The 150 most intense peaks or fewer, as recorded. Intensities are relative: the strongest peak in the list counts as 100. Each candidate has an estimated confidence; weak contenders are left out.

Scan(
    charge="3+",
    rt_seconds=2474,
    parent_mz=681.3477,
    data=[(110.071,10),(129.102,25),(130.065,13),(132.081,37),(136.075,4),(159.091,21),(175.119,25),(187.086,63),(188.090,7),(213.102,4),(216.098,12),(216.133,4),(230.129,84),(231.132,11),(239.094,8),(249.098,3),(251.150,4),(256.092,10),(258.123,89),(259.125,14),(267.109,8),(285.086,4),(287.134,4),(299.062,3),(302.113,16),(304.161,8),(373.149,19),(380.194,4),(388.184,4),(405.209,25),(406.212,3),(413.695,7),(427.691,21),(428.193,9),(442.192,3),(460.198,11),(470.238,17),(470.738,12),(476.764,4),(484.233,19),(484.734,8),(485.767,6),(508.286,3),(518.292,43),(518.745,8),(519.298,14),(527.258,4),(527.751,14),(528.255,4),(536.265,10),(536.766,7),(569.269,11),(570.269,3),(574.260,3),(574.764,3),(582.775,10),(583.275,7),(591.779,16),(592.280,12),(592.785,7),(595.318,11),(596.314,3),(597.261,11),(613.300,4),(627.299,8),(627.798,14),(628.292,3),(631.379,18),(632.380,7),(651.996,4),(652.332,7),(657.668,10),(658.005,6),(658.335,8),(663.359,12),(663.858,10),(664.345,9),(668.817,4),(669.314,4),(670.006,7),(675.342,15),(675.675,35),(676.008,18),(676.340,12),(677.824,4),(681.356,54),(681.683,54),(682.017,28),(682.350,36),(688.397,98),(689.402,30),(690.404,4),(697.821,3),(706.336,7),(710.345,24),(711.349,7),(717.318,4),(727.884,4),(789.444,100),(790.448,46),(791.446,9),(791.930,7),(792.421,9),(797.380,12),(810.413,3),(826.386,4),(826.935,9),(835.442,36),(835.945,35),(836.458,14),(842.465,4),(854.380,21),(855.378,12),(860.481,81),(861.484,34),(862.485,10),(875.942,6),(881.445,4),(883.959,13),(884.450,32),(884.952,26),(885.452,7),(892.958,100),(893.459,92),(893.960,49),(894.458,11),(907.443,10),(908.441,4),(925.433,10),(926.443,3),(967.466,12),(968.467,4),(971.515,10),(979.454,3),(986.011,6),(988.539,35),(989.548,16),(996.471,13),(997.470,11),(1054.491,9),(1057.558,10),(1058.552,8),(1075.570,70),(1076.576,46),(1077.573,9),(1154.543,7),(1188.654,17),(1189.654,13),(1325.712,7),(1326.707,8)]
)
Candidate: AWDSKEHLSQATGILTER
Match confidence: firm
PTMs: none; Chemical formula: C88H140N26O30; Calculated mass: 2041.0229 Da; Error: -0.8 ppm; Bond coverage: 17 of 17; Protein's organism: Homo sapiens; Observed mass: 2041.021 Da; Order taken from the database: none
Assignments:
mz,ion
175.119,y1
304.161,y2
405.209,y3
518.292,y4
631.379,y5
688.397,y6
789.444,y7
860.481,y8
988.539,y9
1075.570,y10
1188.654,y11
1325.712,y12
663.359,y12++
727.884,y13++
791.930,y14++
835.442,y15++
892.958,y16++
657.668,y17+++
258.123,b2
373.149,b3
717.318,b6
854.380,b7
427.691,b7++
967.466,b8
484.233,b8++
1054.491,b9
527.751,b9++
591.779,b10++
627.299,b11++
677.824,b12++
706.336,b13++
287.134,y2-NH3
388.184,y3-NH3
842.465,y8-H2O
971.515,y9-NH3
485.767,y9-H2O++
1057.558,y10-H2O
826.935,y15-NH3++
883.959,y16-H2O++
884.450,y16-NH3++
518.745,b9-H2O++
582.775,b10-H2O++
668.817,b12-H2O++
669.314,b12-NH3++
697.821,b13-NH3++
810.413,b15-H2O++
230.129,a2
826.386,a7
675.342,precursor-H2O+++
675.675,precursor-NH3+++
216.098,int SQ
216.133,int SK
249.098,int EH-H2O
251.150,int HL
267.109,int EH
302.113,int WD
380.194,int EHL
508.286,int KEHL
110.071,imm(H)
159.091,imm(W)
231.132,a2 isotope
259.125,b2 isotope
406.212,y3 isotope
428.193,b7++ isotope
484.734,b8++ isotope
519.298,y4 isotope
528.255,b9++ isotope
583.275,b10-H2O++ isotope
592.280,b10++ isotope
592.785,b10++ 2nd isotope
632.380,y5 isotope
658.005,y17+++ isotope
658.335,y17+++ 2nd isotope
663.858,y12++ isotope
676.008,precursor-NH3+++ isotope
676.340,precursor-NH3+++ 2nd isotope
689.402,y6 isotope
690.404,y6 2nd isotope
790.448,y7 isotope
791.446,y7 2nd isotope
835.945,y15++ isotope
855.378,b7 isotope
861.484,y8 isotope
862.485,y8 2nd isotope
884.952,y16-NH3++ isotope
885.452,y16-NH3++ 2nd isotope
893.459,y16++ isotope
893.960,y16++ 2nd isotope
894.458,y16++ 3rd isotope
968.467,b8 isotope
989.548,y9 isotope
1076.576,y10 isotope
1077.573,y10 2nd isotope
1189.654,y11 isotope
1326.707,y12 isotope

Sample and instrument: The sample under study is from Homo sapiens. Fragmentation method: HCD.